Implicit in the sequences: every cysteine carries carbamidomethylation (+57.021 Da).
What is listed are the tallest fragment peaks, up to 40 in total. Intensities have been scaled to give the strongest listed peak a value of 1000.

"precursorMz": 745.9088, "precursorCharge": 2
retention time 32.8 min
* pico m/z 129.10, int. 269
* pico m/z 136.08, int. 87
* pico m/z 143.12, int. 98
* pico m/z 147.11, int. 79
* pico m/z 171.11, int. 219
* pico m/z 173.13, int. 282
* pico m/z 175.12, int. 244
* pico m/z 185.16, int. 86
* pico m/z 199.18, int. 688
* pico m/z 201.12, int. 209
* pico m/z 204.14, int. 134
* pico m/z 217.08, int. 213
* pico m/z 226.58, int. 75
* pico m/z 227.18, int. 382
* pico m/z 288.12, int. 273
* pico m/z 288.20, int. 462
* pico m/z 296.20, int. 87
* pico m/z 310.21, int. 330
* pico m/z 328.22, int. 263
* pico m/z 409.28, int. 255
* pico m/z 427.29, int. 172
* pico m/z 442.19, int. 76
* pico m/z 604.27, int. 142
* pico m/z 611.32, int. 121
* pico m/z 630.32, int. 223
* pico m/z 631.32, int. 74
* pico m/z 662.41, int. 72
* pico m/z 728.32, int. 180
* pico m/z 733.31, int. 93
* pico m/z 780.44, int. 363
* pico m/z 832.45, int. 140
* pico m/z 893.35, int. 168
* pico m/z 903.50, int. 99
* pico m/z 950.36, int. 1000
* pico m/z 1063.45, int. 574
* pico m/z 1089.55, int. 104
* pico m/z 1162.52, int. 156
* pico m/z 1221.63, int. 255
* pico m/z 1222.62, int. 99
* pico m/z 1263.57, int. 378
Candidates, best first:
#1 VAVPDTQPLSNPPR	0.90
Modifications: none; Precursor mass error: +9.5 ppm; Share of listed intensity explained: 15%; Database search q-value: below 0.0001; Protein: Protein KINESIN LIGHT CHAIN-RELATED 1 (KLCR1, O81629); Location: 21-34; Taxon: Arabidopsis thaliana; Neutral mass: 1489.803 Da
Fragment matches: 143.12 (a2), 171.11 (b2), 175.12 (y1), 611.32 (y11++), 780.44 (y7), 903.50 (b9-H2O), 1221.63 (y11)

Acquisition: The origin of the sample is Arabidopsis thaliana. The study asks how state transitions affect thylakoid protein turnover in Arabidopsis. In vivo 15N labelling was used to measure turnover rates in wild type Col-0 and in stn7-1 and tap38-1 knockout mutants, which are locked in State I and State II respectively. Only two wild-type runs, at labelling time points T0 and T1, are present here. Sample conditions: strain: Col-0; genotype: wild type; treatment: 15N metabolic labelling. Proteolytic enzyme: trypsin. Instrument: Orbitrap Exploris 240; fragmentation: HCD.